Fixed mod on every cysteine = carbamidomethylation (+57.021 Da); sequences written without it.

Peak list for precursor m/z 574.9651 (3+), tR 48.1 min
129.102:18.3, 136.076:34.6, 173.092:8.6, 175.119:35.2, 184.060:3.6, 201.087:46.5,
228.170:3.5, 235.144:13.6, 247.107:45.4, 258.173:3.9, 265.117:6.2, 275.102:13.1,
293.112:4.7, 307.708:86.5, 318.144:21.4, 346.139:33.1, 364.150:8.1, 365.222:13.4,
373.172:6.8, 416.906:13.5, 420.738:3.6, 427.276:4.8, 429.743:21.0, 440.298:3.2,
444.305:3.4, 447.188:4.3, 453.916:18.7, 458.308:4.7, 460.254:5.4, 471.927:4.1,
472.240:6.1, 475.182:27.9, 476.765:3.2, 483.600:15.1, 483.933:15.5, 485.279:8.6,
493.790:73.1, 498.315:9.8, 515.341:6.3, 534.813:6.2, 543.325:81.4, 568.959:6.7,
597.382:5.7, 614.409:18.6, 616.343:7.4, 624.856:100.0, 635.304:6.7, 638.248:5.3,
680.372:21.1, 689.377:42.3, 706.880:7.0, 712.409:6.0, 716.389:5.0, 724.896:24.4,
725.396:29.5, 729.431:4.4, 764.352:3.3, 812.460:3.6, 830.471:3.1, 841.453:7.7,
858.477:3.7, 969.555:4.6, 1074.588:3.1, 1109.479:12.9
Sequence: [Gln->pyro-Glu]-QYAEYVKEDVAIRR (99%)
Modifications: cyclisation to pyroglutamate on the N-terminus
Chemical formula: C77H119N21O24
Precursor mass error: -0.1 ppm
Intensity explained: 90%
Precursor neutral mass: 1721.873 Da
Residues the ladder does not order: Q1-Y2, I12-R13
Ions assigned: 624.856 is y10++ | 307.708 is y5++ | 543.325 is y9++ | 493.790 is y8++ | 201.087 is internal AE | 247.107 is a2 | 689.377 is y11++ | 175.119 is y1 | 136.076 is imm(Y) | 346.139 is b3 | 725.396 is y12++ isotope | 475.182 is b4 | 724.896 is y12++ | 318.144 is a3 | 680.372 is y11-H2O++ | 429.743 is y7++ | 614.409 is y5 | 483.933 is y12+++ isotope | 483.600 is y12+++ | 365.222 is y6++ | 275.102 is b2 | 1109.479 is b9 | 498.315 is y4-NH3 | 485.279 is y8-NH3++ | 173.092 is internal AE-CO | 364.150 is internal YAE | 841.453 is y7-NH3 | 616.343 is y10-NH3++ | 373.172 is internal KED | 568.959 is precursor-H2O+++ | 515.341 is y4 | 534.813 is y9-NH3++ | 265.117 is internal EY-CO | 472.240 is internal VKED | 712.409 is y6-NH3 | 597.382 is y5-NH3 | 638.248 is b5 | 716.389 is y12-NH3++ | 427.276 is y3-NH3 | 293.112 is internal EY | 969.555 is y8-NH3 | 729.431 is y6 | 447.188 is a4 | 258.173 is y4++ | 858.477 is y7 | 420.738 is y7-H2O++ | 228.170 is internal VK | 444.305 is y3 | 440.298 is internal VAIR

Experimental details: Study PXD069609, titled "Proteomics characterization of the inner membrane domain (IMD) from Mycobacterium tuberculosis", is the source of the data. Sample from Mycobacterium tuberculosis TBR27. Conditions of this sample: material: inner membrane domain fraction; medium: Middlebrook 7H9 with OADC. Peptides were produced with trypsin as the protease. The peptides were measured on Q Exactive.